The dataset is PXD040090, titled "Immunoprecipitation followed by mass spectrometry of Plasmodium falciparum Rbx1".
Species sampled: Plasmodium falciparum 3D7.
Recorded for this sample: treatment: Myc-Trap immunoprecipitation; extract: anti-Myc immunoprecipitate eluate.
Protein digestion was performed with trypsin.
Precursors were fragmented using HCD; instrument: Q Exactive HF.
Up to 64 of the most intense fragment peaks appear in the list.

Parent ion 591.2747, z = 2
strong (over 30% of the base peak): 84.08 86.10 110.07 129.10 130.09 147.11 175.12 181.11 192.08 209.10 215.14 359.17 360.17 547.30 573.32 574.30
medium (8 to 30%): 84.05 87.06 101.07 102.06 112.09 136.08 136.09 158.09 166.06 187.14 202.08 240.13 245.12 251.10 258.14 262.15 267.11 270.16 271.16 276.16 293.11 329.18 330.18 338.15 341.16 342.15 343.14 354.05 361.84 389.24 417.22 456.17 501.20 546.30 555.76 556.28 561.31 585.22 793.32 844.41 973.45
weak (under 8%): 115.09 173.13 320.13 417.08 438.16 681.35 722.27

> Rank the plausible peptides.
AHEYYEIEK
Est. probability: 0.99
Alternative assignments: nothing close

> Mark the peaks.
Imm-E-H2O	84.05
Imm-K-NH3	84.08
Imm-L/I	86.10
Imm-E	102.06
Imm-H	110.07
y1-H2O	129.10
y1-NH3	130.09
Imm-Y	136.08
y1	147.11
a2	181.11
b2	209.10
y2-H2O	258.14
y2	276.16
b3-H2O	320.13
b3	338.15
y3	389.24
y8 2+	555.76
int(EYYE)	585.22
y5	681.35
b6	793.32
y6	844.41
y7	973.45

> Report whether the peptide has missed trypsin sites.
No.

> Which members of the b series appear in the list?
b2, b3 and b6.